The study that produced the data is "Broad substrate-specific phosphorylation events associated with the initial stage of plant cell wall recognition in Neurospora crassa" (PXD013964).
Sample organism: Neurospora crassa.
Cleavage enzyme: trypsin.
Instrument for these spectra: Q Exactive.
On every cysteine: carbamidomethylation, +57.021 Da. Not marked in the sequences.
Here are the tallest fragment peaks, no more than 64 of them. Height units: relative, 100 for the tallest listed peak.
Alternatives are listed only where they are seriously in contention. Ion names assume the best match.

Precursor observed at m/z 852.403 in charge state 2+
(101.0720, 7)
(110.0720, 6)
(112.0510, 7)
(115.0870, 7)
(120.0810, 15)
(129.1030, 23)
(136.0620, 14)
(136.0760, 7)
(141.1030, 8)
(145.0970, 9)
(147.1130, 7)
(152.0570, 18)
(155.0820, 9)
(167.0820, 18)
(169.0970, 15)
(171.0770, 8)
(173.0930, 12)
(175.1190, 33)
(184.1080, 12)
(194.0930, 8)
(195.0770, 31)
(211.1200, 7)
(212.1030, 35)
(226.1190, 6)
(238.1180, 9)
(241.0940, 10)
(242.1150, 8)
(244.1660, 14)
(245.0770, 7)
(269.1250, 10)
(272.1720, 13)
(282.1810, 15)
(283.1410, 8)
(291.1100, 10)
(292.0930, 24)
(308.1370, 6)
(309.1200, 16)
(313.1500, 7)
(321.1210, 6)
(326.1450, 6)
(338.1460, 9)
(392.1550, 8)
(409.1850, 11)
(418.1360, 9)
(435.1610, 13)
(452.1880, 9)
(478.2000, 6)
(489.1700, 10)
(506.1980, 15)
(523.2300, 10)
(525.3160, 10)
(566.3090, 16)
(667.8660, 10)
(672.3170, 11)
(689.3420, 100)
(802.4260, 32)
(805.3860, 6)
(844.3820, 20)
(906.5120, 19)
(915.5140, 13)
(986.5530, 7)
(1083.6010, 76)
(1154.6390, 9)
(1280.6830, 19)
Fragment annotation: 175.1190 is y1 +R, 689.3420 is y6, 802.4260 is y7 +L, 915.5140 is y8 +L, 986.5530 is y9 +A, 1083.6010 is y10 +P, 1154.6390 is y11 +A, 212.1030 is b2 +NP, 326.1450 is b3 +N, 672.3170 is y6-NH3, 1280.6830 is y13-H3PO4, 194.0930 is b2-H2O, 195.0770 is b2-NH3, 308.1370 is b3-H2O, 309.1200 is b3-NH3, 452.1880 is b5-H3PO4, 523.2300 is b6-H3PO4, 184.1080 is a2, 141.1030 is internal-AP-CO, 169.0970 is internal-AP, 269.1250 is internal-PNG, 282.1810 is internal-PAL, 313.1500 is internal-PSQ, 101.0720 is imm(Q)
Putative peptide: NPNGS[Phospho]APALLPSQMAR - 99%
PTMs: phosphorylation on S5 | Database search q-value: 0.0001 | From protein: BUD3 (bud3, Q7S8N5) | Position in protein: 833-848 | Taxon: Neurospora crassa | Observed mass: 1702.791 Da | Residues the ladder does not order: N1-P2, G4-S5, P11-A15